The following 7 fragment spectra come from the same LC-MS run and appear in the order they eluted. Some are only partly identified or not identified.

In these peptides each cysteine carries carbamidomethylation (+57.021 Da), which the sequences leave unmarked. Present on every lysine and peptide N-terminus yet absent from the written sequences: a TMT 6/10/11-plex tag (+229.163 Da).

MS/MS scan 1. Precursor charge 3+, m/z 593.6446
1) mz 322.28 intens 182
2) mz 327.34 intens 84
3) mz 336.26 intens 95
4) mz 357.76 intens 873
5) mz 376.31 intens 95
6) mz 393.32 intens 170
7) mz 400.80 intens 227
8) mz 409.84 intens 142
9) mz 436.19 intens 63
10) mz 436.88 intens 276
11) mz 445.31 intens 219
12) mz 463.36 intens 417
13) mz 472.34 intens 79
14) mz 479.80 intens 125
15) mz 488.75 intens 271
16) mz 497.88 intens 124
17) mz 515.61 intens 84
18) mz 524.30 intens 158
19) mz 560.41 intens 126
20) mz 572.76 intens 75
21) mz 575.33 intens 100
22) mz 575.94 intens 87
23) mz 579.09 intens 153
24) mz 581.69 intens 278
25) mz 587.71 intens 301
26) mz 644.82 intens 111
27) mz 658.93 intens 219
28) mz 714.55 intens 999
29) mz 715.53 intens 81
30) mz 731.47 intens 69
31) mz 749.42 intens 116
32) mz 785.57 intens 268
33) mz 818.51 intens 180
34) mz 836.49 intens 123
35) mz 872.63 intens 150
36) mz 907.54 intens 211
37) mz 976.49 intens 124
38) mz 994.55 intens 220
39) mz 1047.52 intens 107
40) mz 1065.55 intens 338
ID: ETDSSSASAAT(-18.01)PSK
Confidence: favoured
Interpreted peaks:
y1	376.31
y2	463.36
y3	560.41
y4++	322.28
y5	714.55
y5++	357.76
y6	785.57
y6++	393.32
y7	872.63
y7++	436.88
y8++	472.34
b3	575.33
b5	749.42
b6	836.49
b7	907.54
b8	994.55
b8++	497.88
b9	1065.55
b12++	658.93
b5-H2O	731.47
b6-H2O	818.51
b8-H2O	976.49
b9-H2O	1047.52
b9-H2O++	524.30
b7-H2O++ or y2-H2O	445.31
prec-H2O+++	587.71
y5 iso1	715.53

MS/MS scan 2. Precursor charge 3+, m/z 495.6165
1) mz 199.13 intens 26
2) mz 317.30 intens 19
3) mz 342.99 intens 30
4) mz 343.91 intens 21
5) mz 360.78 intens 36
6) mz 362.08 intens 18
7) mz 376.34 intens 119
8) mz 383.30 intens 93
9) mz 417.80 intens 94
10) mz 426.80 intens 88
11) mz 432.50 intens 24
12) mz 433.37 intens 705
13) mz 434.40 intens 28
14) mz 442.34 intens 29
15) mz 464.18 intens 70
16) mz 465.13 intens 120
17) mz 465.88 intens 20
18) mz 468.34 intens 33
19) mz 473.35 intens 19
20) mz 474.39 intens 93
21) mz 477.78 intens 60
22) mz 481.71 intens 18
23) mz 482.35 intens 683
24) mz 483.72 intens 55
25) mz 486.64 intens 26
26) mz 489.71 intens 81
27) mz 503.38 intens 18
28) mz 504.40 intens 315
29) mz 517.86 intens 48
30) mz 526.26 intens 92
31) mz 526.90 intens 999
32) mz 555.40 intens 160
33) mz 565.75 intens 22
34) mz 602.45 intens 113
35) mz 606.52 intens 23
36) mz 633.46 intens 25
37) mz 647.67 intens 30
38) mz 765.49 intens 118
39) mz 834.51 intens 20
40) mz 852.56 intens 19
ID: SSVVYSEAGK
Confidence: secure
Organism: Homo sapiens; Residues whose order the peaks leave open: S2-V3
Interpreted peaks:
y1	376.34
y2	433.37
y3	504.40
y4	633.46
y5++	360.78
y6++	442.34
b1	317.30
b3	503.38
b4	602.45
b5	765.49
b5++	383.30
b6	852.56
b6++	426.80
b8++	526.90
b9++	555.40
b6-H2O	834.51
b6-H2O++	417.80
b7-H2O++	482.35
b8-H2O++	517.86
prec-H2O+++	489.71
y2 iso1	434.40

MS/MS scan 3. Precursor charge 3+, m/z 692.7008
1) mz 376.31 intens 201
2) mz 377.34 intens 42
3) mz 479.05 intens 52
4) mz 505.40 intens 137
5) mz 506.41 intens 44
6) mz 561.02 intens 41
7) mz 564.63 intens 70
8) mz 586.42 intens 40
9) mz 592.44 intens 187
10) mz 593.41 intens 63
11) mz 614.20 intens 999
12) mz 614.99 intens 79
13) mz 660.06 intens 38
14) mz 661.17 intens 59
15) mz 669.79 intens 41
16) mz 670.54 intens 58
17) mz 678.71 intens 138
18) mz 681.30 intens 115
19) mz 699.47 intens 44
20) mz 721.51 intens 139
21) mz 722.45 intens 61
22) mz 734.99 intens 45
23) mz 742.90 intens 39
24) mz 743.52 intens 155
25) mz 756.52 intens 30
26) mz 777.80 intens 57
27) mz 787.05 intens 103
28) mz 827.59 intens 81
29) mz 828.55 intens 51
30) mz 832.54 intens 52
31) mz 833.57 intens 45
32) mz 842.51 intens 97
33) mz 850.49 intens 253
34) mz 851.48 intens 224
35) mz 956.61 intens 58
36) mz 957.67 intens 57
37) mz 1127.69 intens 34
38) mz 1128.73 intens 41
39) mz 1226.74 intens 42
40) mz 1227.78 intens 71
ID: VEQLGAEGNVEESQ(+0.98)K
Confidence: secure
Organism: Homo sapiens; Residues whose order the peaks leave open: V1-Q3, G8-N9
Interpreted peaks:
y1	376.31
y2	505.40
y3	592.44
y4	721.51
y5	850.49
y8++	561.02
y10++	661.17
b3	586.42
b4	699.47
b5	756.52
b6	827.59
b7	956.61
b7++	479.05
b9	1127.69
b10	1226.74
b10++	614.20
b11++	678.71
b12++	742.90
y5-H2O	832.54
y1 iso1	377.34
y2 iso1	506.41
y3 iso1	593.41
y4 iso1	722.45
b6 iso1	828.55

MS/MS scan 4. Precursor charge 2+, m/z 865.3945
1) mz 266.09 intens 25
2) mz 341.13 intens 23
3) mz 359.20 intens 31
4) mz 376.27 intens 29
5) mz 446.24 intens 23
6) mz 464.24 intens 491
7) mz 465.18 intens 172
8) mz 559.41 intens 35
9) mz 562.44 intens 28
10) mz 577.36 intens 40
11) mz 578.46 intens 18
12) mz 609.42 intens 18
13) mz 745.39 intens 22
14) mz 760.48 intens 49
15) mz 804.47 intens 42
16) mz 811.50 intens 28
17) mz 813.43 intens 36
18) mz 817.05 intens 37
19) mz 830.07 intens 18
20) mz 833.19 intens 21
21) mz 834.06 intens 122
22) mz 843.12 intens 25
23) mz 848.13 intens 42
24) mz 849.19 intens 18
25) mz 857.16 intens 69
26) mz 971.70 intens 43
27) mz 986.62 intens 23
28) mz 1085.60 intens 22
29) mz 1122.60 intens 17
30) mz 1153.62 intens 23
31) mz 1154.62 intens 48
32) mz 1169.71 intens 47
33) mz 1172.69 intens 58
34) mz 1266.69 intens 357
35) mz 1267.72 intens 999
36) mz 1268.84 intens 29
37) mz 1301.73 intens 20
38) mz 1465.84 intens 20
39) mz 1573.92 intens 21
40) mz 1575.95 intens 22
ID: TYDPSGDSTLPTCS
Confidence: uncertain
Interpreted peaks:
y2	266.09
y4	464.24
y5	577.36
b3	609.42
b9	1153.62
b10	1266.69
y4-H2O	446.24
y5-H2O	559.41
y4 iso1	465.18
y5 iso1	578.46

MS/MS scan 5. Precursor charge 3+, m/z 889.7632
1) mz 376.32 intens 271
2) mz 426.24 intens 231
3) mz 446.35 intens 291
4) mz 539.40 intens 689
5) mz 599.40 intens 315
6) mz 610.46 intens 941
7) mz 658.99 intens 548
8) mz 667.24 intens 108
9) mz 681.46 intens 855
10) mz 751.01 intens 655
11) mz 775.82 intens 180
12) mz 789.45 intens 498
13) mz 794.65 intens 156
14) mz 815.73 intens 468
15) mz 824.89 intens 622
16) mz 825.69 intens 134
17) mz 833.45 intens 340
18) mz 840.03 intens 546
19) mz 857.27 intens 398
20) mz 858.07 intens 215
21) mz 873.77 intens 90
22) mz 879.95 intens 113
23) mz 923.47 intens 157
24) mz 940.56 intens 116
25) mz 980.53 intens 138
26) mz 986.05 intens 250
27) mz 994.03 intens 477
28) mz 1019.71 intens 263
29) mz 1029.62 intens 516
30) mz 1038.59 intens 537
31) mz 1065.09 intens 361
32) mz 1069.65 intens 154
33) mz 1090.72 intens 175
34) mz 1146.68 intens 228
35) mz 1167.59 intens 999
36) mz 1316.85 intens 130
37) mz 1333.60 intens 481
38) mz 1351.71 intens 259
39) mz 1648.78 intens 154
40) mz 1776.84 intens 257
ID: HYS(+79.97)PEDEPSPEAQPIAAYK
Confidence: probable
Organism: Homo sapiens; Residues whose order the peaks leave open: H1-S3, P4-E5, P8-S9, P10-E11
Interpreted peaks:
y1	376.32
y2	539.40
y3	610.46
y4	681.46
y5	794.65
y6++	446.35
y7	1019.71
y8	1090.72
y10	1316.85
y10++	658.99
y12++	751.01
y13++	815.73
y16++	986.05
b5	923.47
b6	1038.59
b7	1167.59
b9	1351.71
b11++	789.45
b12	1648.78
b12++	824.89
b13	1776.84
b15++	994.03
b16++	1029.62
b17++	1065.09
b18++	1146.68
b3-H3PO4	599.40
b6-H3PO4	940.56
b9-H2O	1333.60
b9-H2O++	667.24
b12-H3PO4++	775.82
b13-H3PO4++	840.03
b13-H2O++	879.95
b16-H3PO4++	980.53
y17++ or b7-H3PO4	1069.65
prec-H3PO4+++	857.27

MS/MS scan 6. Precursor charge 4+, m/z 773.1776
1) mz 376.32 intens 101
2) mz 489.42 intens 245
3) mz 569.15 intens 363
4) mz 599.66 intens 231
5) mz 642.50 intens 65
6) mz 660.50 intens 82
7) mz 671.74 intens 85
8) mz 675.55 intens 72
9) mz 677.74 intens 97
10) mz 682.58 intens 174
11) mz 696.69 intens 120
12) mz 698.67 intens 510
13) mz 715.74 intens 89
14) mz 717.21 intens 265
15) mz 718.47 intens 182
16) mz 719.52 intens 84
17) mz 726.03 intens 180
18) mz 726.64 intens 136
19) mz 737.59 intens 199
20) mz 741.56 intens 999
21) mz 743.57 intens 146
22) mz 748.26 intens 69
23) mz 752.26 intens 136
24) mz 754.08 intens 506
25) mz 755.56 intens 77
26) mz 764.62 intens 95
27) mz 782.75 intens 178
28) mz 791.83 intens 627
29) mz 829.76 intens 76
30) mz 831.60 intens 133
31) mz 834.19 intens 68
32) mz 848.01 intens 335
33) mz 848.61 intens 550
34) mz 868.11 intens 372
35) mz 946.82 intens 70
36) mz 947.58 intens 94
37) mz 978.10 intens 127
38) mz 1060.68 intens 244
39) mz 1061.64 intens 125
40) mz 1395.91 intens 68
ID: KGYLTDLNSMIPTHGGDINDIK
Confidence: secure
Organism: Homo sapiens; Residues whose order the peaks leave open: K1-D6, L7-N8, M10-I11, P12-T13, N19-D20
Interpreted peaks:
y1	376.32
y2	489.42
y4	718.47
y5	831.60
y8	1060.68
y9++	599.66
y11	1395.91
y11++	698.67
b6++	569.15
b8++	682.58
b9++	726.03
b11++	848.01
b14+++	677.74
b15+++	696.69
b16+++	715.74
b17+++	754.08
b20+++	868.11
b18+++ or b10++	791.83
y4 iso1	719.52
y8 iso1	1061.64

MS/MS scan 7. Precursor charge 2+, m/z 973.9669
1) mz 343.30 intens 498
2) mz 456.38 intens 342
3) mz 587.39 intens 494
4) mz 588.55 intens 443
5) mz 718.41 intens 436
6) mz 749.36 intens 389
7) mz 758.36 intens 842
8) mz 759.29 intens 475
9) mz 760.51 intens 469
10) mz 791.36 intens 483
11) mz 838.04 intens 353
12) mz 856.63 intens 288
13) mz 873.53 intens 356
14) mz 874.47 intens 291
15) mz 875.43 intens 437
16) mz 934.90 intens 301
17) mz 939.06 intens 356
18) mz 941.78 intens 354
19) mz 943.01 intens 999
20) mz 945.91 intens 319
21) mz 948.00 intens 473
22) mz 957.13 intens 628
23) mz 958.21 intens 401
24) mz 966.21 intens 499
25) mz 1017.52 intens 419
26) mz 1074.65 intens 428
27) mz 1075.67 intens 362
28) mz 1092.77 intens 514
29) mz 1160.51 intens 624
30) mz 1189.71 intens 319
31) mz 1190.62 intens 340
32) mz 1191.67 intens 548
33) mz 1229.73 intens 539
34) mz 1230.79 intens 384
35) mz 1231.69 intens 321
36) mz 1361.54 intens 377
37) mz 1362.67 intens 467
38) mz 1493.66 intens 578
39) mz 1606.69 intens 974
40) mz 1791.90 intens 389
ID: no reliable match

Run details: Taxon: Homo sapiens. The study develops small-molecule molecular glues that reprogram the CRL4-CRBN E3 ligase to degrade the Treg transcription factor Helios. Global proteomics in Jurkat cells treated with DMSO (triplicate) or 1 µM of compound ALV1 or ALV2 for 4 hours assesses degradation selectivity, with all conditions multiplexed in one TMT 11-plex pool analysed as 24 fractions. Recorded for this sample: run type: fraction series; strain: Jurkat; material: cells; health: T-cell acute lymphoblastic leukemia cell line; time: 4 hours; tmt channels: vehicle (DMSO) x3, ALV1 1 µM, ALV2 1 µM; fraction: 18. The protease here was trypsin. Fragmentation was carried out by CID, with Orbitrap Fusion Lumos as the instrument. MS2 resolution: low (0.5 m/z tolerance).